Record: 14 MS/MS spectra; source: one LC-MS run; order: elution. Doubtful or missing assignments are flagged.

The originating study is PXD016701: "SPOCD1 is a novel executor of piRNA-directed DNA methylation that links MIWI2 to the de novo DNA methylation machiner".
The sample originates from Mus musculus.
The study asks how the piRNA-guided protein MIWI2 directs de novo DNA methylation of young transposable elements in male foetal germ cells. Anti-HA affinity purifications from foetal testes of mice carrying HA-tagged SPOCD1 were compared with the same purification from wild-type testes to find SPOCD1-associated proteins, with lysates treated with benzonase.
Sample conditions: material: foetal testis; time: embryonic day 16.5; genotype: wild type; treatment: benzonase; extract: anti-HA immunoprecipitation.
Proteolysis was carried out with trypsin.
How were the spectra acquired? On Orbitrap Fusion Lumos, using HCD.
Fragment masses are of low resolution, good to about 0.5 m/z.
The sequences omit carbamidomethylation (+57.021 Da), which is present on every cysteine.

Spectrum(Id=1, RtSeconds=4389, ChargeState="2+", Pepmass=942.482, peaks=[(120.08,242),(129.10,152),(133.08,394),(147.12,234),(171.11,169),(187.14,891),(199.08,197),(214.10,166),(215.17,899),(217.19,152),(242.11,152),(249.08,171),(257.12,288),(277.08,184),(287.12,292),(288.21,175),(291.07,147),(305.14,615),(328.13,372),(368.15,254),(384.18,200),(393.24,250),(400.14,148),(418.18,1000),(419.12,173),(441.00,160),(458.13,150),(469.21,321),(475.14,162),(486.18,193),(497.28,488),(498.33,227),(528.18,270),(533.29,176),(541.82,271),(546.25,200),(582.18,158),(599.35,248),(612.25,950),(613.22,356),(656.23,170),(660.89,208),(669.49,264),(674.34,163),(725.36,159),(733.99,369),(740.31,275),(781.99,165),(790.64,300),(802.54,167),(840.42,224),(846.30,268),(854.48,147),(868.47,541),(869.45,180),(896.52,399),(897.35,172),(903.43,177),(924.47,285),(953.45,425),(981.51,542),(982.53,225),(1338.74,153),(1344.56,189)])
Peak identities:
mz,ion
133.08,y1
305.14,y3
418.18,y4
546.25,y5
674.34,y6
903.43,y8
214.10,b2
384.18,b4
497.28,b5
612.25,b6
740.31,b7
868.47,b8
981.51,b9
541.82,b10 2+
1338.74,b12
733.99,b13 2+
790.64,b14 2+
287.12,y3-H2O
400.14,y4-H2O
528.18,y5-H2O
656.23,y6-H2O
840.42,a8
419.12,y4 M+1
613.22,b6 M+1
869.45,b8 M+1
982.53,b9 M+1
Proposed peptide: GRVAIDQQLTQQQLN[+0.9840]GN
Reliability: 95%
Formula: C77H130N26O29; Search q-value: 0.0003; Taxon: Mus musculus; Observed mass: 1882.949 Da

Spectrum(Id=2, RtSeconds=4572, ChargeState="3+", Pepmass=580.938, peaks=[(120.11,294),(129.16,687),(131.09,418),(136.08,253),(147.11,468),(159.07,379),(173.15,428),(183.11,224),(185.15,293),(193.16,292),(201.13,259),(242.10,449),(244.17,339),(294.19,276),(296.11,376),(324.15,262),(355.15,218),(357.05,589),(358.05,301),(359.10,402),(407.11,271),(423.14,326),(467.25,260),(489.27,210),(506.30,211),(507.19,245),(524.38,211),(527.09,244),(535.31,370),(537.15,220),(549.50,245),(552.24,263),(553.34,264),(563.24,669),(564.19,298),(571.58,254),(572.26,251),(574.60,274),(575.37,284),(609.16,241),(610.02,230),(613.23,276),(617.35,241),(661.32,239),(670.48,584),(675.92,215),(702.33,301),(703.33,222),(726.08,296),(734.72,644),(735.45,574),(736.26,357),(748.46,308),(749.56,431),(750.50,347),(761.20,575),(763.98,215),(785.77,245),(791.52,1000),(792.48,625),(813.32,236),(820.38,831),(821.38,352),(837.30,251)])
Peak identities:
mz,ion
147.11,y1
613.23,y11 2+
670.48,y12 2+
734.72,y13 2+
791.52,y14 2+
159.07,b2
423.14,b8 2+
129.16,y1-H2O
131.09,a2
244.17,a3
Proposed peptide: SALEDAEEKMSSEVSK at M+1
Reliability: 65%
Could also be: anything else (prob. 35%)
Observed mass: 1739.792 Da (M+1 peak)

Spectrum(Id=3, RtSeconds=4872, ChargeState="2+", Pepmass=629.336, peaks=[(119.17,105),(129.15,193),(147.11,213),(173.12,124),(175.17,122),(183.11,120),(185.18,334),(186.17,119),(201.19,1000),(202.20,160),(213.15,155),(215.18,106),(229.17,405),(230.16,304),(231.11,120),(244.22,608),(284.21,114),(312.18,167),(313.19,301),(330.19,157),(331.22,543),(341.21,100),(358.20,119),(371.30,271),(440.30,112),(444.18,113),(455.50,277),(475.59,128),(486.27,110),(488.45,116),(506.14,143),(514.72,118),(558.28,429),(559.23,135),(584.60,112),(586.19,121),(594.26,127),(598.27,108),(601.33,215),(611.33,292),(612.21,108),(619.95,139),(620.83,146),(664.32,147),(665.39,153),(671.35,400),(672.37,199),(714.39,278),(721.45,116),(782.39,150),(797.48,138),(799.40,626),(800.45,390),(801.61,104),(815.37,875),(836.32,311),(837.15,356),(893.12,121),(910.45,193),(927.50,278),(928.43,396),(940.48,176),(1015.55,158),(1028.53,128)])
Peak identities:
mz,ion
147.11,y1
244.22,y2
331.22,y3
444.18,y4
558.28,y5
671.35,y6
799.40,y7
927.50,y8
1028.53,y9
229.17,b2
330.19,b3
586.19,b5
129.15,y1-H2O
313.19,y3-H2O
782.39,y7-NH3
910.45,y8-NH3
312.18,b3-H2O
440.30,b4-H2O
201.19,a2
619.95,p-H2O 2+
559.23,y5 M+1
672.37,y6 M+1
800.45,y7 M+1
Proposed peptide: DLTQQINLSPK at M+1
Reliability: 30%
Could also be: DLTQQIN[+0.9840]LSPK (prob. 25%); DLTQQ[+0.9840]INLSPK (prob. 20%); DLTQ[+0.9840]QINLSPK (prob. 10%); anything else (prob. 15%)
Taxon: Mus musculus; Observed mass: 1256.657 Da (M+1 peak)

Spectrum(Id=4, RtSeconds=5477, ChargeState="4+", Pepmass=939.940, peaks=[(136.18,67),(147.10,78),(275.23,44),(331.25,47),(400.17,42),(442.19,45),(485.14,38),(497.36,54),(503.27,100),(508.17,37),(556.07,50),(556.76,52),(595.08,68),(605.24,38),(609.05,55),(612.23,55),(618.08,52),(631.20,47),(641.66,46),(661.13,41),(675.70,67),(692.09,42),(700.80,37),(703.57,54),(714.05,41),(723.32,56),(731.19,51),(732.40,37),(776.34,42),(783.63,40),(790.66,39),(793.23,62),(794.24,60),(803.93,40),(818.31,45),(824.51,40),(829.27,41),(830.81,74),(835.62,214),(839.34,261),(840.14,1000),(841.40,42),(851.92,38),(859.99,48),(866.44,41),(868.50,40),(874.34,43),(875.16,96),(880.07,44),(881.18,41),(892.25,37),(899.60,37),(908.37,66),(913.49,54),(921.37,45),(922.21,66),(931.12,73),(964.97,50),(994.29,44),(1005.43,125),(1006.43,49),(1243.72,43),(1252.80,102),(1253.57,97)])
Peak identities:
mz,ion
147.10,y1
275.23,y2
793.23,y6
908.37,y7
1005.43,y8
503.27,y8 2+
1252.80,y23 2+
835.62,y23 3+
829.27,b8
839.34,b15 2+
776.34,y6-NH3
1006.43,y8 M+1
Proposed peptide: GTSVM[+15.9949]VTHYFLPPDDAVQSDDDSGTVPDYNQLKK at M+1
Reliability: 90%
Formula: C163H247N41O59S; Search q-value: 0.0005; Taxon: Mus musculus; Observed mass: 3755.731 Da (M+1 peak)

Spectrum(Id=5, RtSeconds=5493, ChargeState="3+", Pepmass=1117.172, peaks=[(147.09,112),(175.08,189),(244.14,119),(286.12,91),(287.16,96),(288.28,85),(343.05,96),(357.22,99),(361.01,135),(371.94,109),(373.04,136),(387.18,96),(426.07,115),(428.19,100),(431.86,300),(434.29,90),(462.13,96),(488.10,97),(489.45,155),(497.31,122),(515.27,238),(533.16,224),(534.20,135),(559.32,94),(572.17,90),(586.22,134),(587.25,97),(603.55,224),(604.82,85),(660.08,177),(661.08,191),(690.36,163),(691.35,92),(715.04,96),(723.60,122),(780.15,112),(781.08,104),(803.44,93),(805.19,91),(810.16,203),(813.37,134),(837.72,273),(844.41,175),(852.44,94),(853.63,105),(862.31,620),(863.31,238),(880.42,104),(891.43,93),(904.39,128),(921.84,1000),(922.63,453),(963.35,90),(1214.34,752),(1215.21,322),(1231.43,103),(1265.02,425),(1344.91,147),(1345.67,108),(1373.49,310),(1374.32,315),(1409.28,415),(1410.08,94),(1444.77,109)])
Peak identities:
mz,ion
175.08,y1
690.36,y5
805.19,y6
862.31,y7
431.86,y7 2+
489.45,y8 2+
921.84,y16 2+
1214.34,y22 2+
810.16,y22 3+
1265.02,y23 2+
1373.49,y25 2+
1409.28,y26 2+
1444.77,y27 2+
361.01,b4
462.13,b5
533.16,b6
661.08,b8
286.12,y2-H2O
287.16,y2-NH3
387.18,y3-H2O
844.41,y7-H2O
343.05,b4-H2O
586.22,b7-H2O
904.39,b10-H2O
691.35,y5 M+1
863.31,y7 M+1
Proposed peptide: ASSDTAAGCTPCTGGLPAN[+0.9840]IQLDIDGDRETER
Reliability: 75%
Could also be: ASSDTAAGCTPCTGGLPANIQ[+0.9840]LDIDGDRETER (prob. 10%); anything else (prob. 15%)
These differ only in where the modification sits.
Taxon: Mus musculus; Observed mass: 3348.494 Da

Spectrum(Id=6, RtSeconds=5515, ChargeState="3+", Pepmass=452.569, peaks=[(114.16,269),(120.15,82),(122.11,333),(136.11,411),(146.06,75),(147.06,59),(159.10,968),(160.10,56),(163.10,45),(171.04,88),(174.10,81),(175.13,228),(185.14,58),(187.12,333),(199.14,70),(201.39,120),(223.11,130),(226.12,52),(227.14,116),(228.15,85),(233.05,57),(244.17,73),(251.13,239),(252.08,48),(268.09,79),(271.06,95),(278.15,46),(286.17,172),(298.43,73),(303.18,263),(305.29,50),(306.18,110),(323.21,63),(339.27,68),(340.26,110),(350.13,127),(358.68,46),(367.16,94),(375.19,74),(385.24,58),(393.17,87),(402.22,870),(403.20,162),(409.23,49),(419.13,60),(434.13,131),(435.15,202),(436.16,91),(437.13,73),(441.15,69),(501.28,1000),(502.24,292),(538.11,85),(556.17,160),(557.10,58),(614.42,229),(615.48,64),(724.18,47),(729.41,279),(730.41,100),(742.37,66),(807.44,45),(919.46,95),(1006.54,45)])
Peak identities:
mz,ion
175.13,y1
303.18,y2
402.22,y3
501.28,y4
251.13,y4 2+
614.42,y5
729.41,y6
919.46,y7
1006.54,y8
187.12,b2
350.13,b3
742.37,b6
286.17,y2-NH3
385.24,y3-NH3
305.29,b5-H2O 2+
159.10,a2
409.23,a4
136.11,imm. Y
403.20,y3 M+1
502.24,y4 M+1
615.48,y5 M+1
730.41,y6 M+1
Proposed peptide: SVYSW[+3.9949]DIVVQR
Reliability: 90%
Formula: C61H94N16O19; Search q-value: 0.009; Taxon: Mus musculus; Observed mass: 1354.685 Da

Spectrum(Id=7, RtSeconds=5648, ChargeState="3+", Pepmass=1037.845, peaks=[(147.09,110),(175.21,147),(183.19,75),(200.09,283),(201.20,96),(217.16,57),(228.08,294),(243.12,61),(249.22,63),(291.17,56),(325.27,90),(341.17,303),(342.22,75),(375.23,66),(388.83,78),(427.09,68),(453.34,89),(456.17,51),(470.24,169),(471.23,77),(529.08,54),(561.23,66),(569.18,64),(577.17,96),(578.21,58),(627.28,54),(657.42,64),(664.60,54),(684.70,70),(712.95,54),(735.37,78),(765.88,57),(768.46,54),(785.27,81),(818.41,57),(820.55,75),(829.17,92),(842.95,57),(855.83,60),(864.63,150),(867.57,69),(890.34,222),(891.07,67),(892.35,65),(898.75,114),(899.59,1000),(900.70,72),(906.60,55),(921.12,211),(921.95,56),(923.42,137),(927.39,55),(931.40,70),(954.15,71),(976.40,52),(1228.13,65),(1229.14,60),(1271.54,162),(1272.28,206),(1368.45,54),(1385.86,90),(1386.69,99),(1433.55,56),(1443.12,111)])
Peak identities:
mz,ion
175.21,y1
829.17,y14 2+
864.63,y15 2+
921.12,y16 2+
1228.13,y21 2+
1271.54,y22 2+
1385.86,y24 2+
228.08,b2
341.17,b3
470.24,b4
569.18,b5
785.27,b7
627.28,y5-NH3
976.40,y17-H2O 2+
200.09,a2
Proposed peptide: NLLEVSEVEQELACQNDHSSALQNVKR at M+1
Reliability: 90%
Formula: C128H212N40O48S; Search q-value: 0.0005; Taxon: Mus musculus; Observed mass: 3110.513 Da (M+1 peak)

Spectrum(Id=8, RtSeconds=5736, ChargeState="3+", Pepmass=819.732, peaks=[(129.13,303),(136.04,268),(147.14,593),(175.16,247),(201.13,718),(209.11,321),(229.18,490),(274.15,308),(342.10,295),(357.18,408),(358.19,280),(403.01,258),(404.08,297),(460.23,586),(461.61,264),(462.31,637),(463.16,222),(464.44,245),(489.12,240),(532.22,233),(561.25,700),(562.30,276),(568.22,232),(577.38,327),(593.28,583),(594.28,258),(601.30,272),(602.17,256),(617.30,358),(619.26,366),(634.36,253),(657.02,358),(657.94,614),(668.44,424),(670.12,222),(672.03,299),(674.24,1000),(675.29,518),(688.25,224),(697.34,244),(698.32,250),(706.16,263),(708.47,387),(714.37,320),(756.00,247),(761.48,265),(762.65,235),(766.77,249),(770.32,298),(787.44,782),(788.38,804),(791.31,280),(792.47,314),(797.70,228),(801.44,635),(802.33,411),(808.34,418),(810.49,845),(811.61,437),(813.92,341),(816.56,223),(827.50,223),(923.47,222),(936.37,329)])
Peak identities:
mz,ion
175.16,y1
274.15,y2
460.23,y4
561.25,y5
674.24,y6
787.44,y7
601.30,y11 2+
129.13,b2 2+
404.08,b3
532.22,b4
808.34,b6
923.47,b7
462.31,b7 2+
657.02,b11 2+
791.31,b6-NH3
229.18,a2
136.04,imm. Y
562.30,y5 M+1
675.29,y6 M+1
Proposed peptide: KQM[+15.9949]QYLDSMNGEDLLLTGEVR at M+1
Reliability: 98%
Formula: C103H170N28O37S2; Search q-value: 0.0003; Taxon: Mus musculus; Observed mass: 2456.174 Da (M+1 peak)

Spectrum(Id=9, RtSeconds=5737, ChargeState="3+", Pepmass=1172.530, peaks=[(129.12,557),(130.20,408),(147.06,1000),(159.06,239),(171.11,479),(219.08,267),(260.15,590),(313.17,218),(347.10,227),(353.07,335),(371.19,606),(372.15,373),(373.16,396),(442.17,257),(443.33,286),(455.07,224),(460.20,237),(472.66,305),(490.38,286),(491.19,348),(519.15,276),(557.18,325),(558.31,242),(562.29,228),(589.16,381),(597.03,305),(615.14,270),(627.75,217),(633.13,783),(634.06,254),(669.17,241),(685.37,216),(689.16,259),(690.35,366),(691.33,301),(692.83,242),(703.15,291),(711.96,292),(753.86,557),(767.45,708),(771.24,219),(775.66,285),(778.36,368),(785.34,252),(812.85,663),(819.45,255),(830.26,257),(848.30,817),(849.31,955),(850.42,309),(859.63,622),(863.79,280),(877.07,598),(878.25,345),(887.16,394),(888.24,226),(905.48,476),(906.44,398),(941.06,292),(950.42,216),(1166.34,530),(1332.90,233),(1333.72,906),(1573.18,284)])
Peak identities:
mz,ion
147.06,y1
260.15,y2
373.16,y3
589.16,y5
690.35,y6
597.03,y10 2+
941.06,y16 2+
627.75,y16 3+
1573.18,y27 2+
371.19,b4
633.13,b6
848.30,b8
353.07,b4-H2O
615.14,b6-H2O
830.26,b8-H2O
171.11,a2
703.15,b7-NH3 or y18 3+
634.06,b6 M+1
Proposed peptide: PTGDFDSKPSW[+3.9949]ADQVEEEGEDDKCVTSELLK
Reliability: 30%
Could also be: anything else (prob. 70%)
Observed mass: 3514.568 Da

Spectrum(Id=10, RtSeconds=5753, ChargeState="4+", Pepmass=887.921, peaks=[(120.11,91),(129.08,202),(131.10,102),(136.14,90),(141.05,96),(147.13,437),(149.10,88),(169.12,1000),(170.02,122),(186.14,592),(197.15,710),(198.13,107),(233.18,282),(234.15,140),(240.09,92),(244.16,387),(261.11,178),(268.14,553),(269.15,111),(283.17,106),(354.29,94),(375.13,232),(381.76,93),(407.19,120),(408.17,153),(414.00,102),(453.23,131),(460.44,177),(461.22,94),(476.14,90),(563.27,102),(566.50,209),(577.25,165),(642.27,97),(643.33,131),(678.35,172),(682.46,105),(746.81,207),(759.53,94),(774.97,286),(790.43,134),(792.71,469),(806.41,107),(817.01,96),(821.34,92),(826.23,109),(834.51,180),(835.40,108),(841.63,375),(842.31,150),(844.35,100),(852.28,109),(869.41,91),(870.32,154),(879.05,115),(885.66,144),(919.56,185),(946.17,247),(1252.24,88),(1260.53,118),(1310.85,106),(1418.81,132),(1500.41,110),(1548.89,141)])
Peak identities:
mz,ion
147.13,y1
244.16,y2
407.19,y3
577.25,y5
678.35,y6
806.41,y7
919.56,y8
460.44,y8 2+
566.50,y10 2+
759.53,y13 2+
817.01,y14 2+
885.66,y15 2+
1310.85,y22 2+
186.14,b2
283.17,b3
453.23,b5
129.08,y1-H2O
169.12,b2-NH3
1260.53,y11 or y21 2+
120.11,imm. F
136.14,imm. Y
Proposed peptide: GQPVAPYNTTQFLMDDHDQEEPDLKTGLYPK at M+1
Reliability: 80%
Could also be: GQPVAPYN[+0.9840]TTQFLMDDHDQEEPDLKTGLYPK (prob. 5%); anything else (prob. 15%)
Taxon: Mus musculus; Observed mass: 3547.655 Da (M+1 peak)

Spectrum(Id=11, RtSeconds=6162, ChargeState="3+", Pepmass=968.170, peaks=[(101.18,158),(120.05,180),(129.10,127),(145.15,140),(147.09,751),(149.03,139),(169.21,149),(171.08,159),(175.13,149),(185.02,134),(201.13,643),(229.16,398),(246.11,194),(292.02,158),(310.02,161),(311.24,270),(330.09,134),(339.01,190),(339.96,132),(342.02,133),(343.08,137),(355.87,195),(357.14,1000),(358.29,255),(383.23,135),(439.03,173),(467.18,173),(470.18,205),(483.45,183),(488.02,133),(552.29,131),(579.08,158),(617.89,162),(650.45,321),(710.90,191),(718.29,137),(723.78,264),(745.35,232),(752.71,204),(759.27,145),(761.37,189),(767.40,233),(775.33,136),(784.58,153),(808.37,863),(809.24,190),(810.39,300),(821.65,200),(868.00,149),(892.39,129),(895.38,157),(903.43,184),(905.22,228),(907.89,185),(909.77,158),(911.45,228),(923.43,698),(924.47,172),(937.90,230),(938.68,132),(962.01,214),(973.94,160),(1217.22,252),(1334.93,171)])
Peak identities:
mz,ion
147.09,y1
310.02,y2
650.45,y6
808.37,y8
923.43,y9
909.77,y17 2+
937.90,y18 2+
973.94,y19 2+
1217.22,y24 2+
892.39,y26 3+
229.16,b2
357.14,b3
470.18,b4
761.37,b7
129.10,y1-H2O
868.00,b17-H2O 2+
201.13,a2
120.05,imm. F
358.29,b3 M+1
809.24,y8 M+1
924.47,y9 M+1
Proposed peptide: DLQLSGFPVAGNLQSQPVKN[+0.9840]GTGPSVYK
Reliability: 85%
Could also be: anything else (prob. 15%)
Formula: C129H204N34O42; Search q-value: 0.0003; Observed mass: 2901.488 Da

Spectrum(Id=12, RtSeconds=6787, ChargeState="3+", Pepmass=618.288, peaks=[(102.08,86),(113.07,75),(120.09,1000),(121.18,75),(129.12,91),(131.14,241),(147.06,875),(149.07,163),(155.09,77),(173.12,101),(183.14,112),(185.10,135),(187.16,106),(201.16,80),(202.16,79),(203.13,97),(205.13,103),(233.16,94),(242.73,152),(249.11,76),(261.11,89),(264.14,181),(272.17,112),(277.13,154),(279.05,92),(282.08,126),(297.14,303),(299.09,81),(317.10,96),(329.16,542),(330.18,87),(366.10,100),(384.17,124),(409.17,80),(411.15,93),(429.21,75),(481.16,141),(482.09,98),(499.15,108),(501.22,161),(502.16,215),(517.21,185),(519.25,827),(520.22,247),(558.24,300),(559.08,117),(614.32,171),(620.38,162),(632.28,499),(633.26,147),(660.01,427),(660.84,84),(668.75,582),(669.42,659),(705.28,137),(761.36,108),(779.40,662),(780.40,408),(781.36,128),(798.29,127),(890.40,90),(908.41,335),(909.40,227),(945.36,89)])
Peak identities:
mz,ion
272.17,y2
329.16,y3
519.25,y4
632.28,y5
779.40,y6
908.41,y7
620.38,y10 2+
668.75,y11 2+
201.16,b2
517.21,b5
798.29,b8
945.36,b9
501.22,y4-H2O
890.40,y7-H2O
660.01,y11-H2O 2+
183.14,b2-H2O
297.14,b3-H2O
384.17,b4-H2O
499.15,b5-H2O
102.08,a1
173.12,a2
614.32,b6 or y5-H2O
120.09,imm. F
520.22,y4 M+1
633.26,y5 M+1
780.40,y6 M+1
909.40,y7 M+1
Proposed peptide: EANSDPPSFEFLW[+3.9949]GPR
Reliability: 90%
Formula: C84H117N21O27; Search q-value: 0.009; Taxon: Mus musculus; Observed mass: 1851.842 Da

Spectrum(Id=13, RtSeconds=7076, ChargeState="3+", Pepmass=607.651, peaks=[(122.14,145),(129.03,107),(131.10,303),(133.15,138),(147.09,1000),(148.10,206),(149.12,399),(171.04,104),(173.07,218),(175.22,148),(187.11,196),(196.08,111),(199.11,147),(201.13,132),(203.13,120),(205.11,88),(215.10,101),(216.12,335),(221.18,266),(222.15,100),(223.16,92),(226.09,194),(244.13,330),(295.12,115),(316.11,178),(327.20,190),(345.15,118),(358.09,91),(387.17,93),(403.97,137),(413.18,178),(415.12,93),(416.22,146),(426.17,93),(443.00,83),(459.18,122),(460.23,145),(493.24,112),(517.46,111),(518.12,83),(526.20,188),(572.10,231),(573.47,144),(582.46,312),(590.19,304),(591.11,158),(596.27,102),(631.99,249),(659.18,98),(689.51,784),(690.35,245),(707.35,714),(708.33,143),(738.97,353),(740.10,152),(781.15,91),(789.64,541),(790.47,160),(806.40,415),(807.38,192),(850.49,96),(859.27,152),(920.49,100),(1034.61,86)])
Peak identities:
mz,ion
175.22,y1
416.22,y3
707.35,y5
806.40,y6
1034.61,y8
518.12,y8 2+
582.46,y9 2+
631.99,y10 2+
689.51,y11 2+
738.97,y12 2+
789.64,y13 2+
244.13,b2
345.15,b3
226.09,b2-H2O
426.17,b4-H2O
216.12,a2
460.23,y7 2+ or y11 3+
708.33,y5 M+1
807.38,y6 M+1
Proposed peptide: NETVDVEDIVTW[+3.9949]LKR
Reliability: 85%
Could also be: anything else (prob. 15%)
Formula: C79H129N21O28; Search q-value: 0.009; Taxon: Mus musculus; Observed mass: 1819.931 Da

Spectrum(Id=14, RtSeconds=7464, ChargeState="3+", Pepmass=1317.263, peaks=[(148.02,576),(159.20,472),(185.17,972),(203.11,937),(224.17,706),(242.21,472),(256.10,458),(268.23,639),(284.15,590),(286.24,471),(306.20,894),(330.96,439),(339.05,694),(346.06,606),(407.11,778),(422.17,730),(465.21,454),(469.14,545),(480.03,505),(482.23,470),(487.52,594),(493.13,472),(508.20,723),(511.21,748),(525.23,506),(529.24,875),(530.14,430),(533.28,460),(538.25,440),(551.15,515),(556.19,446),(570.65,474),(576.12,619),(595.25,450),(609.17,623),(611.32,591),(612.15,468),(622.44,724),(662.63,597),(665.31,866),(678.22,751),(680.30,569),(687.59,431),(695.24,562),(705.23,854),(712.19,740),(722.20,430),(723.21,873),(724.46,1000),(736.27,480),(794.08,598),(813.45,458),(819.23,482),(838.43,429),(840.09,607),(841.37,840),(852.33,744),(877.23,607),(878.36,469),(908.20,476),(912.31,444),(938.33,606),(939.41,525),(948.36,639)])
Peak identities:
mz,ion
148.02,y1
306.20,y3
407.11,y4
508.20,y5
609.17,y6
680.30,y7
852.33,y9
346.06,b3
493.13,b4
678.22,b6
841.37,b7
203.11,a2
Proposed peptide: DDDFGKYNFLLQEDGDTTGATPDAPVAATATAATTTTGE at M+1
Reliability: 85%
Could also be: anything else (prob. 15%)
Formula: C168H254N42O68; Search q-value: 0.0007; Taxon: Mus musculus; Observed mass: 3948.767 Da (M+1 peak)